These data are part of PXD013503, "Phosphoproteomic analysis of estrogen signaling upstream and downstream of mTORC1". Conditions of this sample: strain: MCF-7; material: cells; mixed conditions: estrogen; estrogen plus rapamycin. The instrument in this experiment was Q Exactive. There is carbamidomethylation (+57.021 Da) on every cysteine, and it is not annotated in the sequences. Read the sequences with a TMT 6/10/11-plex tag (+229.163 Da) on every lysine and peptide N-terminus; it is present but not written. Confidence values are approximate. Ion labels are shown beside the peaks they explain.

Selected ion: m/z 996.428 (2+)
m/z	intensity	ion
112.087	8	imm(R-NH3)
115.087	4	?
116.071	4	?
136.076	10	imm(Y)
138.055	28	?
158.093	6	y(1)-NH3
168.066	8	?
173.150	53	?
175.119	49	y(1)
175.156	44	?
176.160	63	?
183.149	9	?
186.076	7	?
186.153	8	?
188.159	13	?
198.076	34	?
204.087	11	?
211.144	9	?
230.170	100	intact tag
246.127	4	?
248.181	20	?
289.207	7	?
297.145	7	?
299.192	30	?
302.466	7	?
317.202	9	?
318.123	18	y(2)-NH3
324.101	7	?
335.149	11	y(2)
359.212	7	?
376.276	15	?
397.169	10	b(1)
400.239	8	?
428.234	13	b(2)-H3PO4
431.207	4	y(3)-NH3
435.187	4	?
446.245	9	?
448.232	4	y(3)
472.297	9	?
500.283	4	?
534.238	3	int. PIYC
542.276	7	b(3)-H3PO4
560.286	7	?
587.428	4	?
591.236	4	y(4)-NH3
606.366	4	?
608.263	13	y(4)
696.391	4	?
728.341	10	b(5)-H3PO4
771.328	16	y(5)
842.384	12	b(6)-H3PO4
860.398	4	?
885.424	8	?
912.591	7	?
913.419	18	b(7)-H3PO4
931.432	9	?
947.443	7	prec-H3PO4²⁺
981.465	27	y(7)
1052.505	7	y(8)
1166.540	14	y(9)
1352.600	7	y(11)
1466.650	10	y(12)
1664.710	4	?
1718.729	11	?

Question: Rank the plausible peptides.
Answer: S(ph)ENGENAPIYCICR
Est. probability: 99%
Also possible: -

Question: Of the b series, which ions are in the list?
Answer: b1.

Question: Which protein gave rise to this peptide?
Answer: CXXC-type zinc finger protein 1 (CXXC1, Q9P0U4), residues 19 to 32.

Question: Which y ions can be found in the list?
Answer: y1, y2, y3, y4, y5, y7, y8, y9, y11 and y12.

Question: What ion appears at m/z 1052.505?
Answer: m/z 1052.505 is identified as y(8), representing the last 8 residues (APIYCICR), charge 1+.